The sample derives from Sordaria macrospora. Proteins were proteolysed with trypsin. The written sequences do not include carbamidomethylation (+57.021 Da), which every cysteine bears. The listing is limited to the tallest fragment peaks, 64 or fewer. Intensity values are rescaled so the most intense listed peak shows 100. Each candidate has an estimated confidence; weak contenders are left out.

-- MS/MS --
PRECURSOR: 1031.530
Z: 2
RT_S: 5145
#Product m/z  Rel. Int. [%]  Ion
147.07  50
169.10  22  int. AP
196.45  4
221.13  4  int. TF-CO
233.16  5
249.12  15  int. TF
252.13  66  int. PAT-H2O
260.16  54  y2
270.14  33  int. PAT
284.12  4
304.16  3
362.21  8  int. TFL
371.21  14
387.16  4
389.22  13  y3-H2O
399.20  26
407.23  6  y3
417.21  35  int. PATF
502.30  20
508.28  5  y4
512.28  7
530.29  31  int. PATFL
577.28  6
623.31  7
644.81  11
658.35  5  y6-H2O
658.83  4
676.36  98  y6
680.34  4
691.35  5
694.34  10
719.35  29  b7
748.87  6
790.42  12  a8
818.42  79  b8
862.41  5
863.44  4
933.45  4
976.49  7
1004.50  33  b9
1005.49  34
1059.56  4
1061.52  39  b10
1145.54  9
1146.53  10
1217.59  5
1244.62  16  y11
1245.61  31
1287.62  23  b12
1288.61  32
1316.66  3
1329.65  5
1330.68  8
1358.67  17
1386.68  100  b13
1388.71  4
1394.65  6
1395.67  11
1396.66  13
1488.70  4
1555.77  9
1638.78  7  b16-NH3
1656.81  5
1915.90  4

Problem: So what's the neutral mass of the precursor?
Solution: (m/z − 1.00728) × 2 = 2061.045 Da.

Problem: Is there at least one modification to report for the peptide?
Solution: No modification to report.

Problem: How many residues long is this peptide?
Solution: It has 19 residues.

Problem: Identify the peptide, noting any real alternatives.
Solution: AAPDNLHVWGPEVPATFLQ, probability 90%

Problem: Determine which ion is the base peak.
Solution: The m/z 1386.68 peak is b13, meaning the first 13 residues (AAPDNLHVWGPEV), charge 1+.

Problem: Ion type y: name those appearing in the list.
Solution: y2, y3, y4, y6 and y11.